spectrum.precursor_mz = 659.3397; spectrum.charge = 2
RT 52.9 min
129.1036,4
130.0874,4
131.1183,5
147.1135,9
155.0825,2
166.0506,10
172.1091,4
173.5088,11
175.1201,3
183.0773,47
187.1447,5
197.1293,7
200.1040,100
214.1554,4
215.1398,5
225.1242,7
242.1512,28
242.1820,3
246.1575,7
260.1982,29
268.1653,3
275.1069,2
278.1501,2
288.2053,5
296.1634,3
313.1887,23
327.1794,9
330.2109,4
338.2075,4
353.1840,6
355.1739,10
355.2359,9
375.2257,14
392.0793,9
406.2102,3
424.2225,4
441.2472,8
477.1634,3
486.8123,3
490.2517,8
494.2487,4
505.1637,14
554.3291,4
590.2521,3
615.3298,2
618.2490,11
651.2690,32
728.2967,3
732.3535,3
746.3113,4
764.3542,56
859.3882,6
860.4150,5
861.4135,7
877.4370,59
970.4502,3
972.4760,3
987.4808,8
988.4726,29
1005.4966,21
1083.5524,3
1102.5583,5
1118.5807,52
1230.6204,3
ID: AQLQILC[Carboxymethyl]DDLK
Match probability: 99%
Molecular formula: C56H96N14O20S
Calculated mass: 1316.6646 Da
Intensity explained: 77%
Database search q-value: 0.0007
Source protein: Paramyosin (MEDL_24660, A0A8S3RM96)
Protein positions: 232-242
Protein's organism: Mytilus edulis
Observed mass: 1316.665 Da
Residues whose order the peaks leave open: A1-Q2
Fragment ions:
129.1036,y1-H2O
130.0874,y1-NH3
147.1135,y1
172.1091,a2
183.0773,b2-NH3
200.1040,b2
214.1554,QL-CO internal
242.1512,QL internal
260.1982,y2
275.1069,LC[Carboxymethyl] internal
296.1634,b3-NH3
313.1887,b3
355.2359,LQI internal
375.2257,y3
392.0793,C[Carboxymethyl]DD internal
424.2225,b4-NH3
441.2472,b4
490.2517,y4
494.2487,y8-H2O^2
505.1637,LC[Carboxymethyl]DD internal
554.3291,b5
651.2690,y5
764.3542,y6
860.4150,y7-NH3
877.4370,y7
987.4808,y8-H2O
988.4726,y8-NH3
1005.4966,y8
1118.5807,y9

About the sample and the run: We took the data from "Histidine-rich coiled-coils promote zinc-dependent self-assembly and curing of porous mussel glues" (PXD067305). Sampled organism(s): Mytilus edulis. Enzymatic digestion was performed using trypsin. The instrument in this experiment was Orbitrap Fusion.